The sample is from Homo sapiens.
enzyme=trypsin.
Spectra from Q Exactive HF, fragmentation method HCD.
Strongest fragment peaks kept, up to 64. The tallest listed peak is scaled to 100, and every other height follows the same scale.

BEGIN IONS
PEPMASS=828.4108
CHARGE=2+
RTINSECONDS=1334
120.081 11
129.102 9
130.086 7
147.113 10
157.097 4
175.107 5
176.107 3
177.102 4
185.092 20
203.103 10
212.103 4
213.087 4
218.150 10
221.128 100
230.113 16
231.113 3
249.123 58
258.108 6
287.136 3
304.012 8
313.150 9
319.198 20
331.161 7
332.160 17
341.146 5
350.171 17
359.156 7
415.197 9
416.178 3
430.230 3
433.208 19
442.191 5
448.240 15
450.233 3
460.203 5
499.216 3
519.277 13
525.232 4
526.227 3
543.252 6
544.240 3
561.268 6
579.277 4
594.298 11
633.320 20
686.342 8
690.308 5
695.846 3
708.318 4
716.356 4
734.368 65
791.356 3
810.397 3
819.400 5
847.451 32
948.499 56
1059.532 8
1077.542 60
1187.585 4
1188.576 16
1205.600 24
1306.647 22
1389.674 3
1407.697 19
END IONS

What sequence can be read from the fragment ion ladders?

For precursor m/z 828.4108 and charge 2+: neutral mass 1654.807 Da.

y ladder (C-terminus first), start = water + proton (19.018):
y1 147.113: +128.095 = K
y2 218.150: +71.037 = A
y3 319.198: +101.048 = T
y4 448.240: +129.042 = E
y5 519.277: +71.037 = A
y6 633.320: +114.043 = N
y7 734.368: +101.048 = T
y8 847.451: +113.083 = L/I
y9 948.499: +101.048 = T
y10 1077.542: +129.043 = E
y11 1205.600: +128.058 = Q
y12 1306.647: +101.047 = T
y13 1407.697: +101.050 = T
Delta mass, final y ion to intact peptide (MH+): 248.12 = tentatively F + T, order unknown

Start at 1.007 (a proton) and follow the b series from the N-terminus:
b2 249.123: +248.116 = tentatively F + T, order unknown
b3 350.171: +101.048 = T
b5 579.277: +229.106 = tentatively Q + T, order unknown
b6 708.318: +129.041 = E

Result: [248.116]TTQETLTNAETAK, incomplete where a mass is shown. Leu and Ile weigh the same, so both are written L.

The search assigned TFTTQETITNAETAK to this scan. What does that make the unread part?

- TF: calculated 248.116, observed 248.116
Its calculated mass is 1654.805 Da, and the precursor gives 1654.807.

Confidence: very strong
Peak annotations:
mz,ion
147.113,y1 +K
218.150,y2 +A
319.198,y3 +T
448.240,y4 +E
519.277,y5 +A
633.320,y6 +N
734.368,y7 +T
847.451,y8 +I
948.499,y9 +T
1077.542,y10 +E
1205.600,y11 +Q
1306.647,y12 +T
1407.697,y13 +T
249.123,b2 +TF
350.171,b3 +T
579.277,b5 +TQ
708.318,b6 +E
129.102,y1-H2O
130.086,y1-NH3
430.230,y4-H2O
716.356,y7-H2O
1059.532,y10-H2O
1187.585,y11-H2O
1188.576,y11-NH3
594.298,y11-H2O²⁺
1389.674,y13-H2O
231.113,b2-H2O
332.160,b3-H2O
433.208,b4-H2O
561.268,b5-H2O
690.308,b6-H2O
791.356,b7-H2O
221.128,a2
819.400,parent-H2O²⁺
175.107,internal TT-CO
185.092,internal TT-H2O
203.103,internal TT
212.103,internal TQ-H2O
230.113,internal TQ
258.108,internal QE
287.136,internal TNA
313.150,internal TTQ-H2O
331.161,internal TTQ
341.146,internal TQE-H2O
359.156,internal TQE
416.178,internal TNAE
460.203,internal TTQE
120.081,imm(F)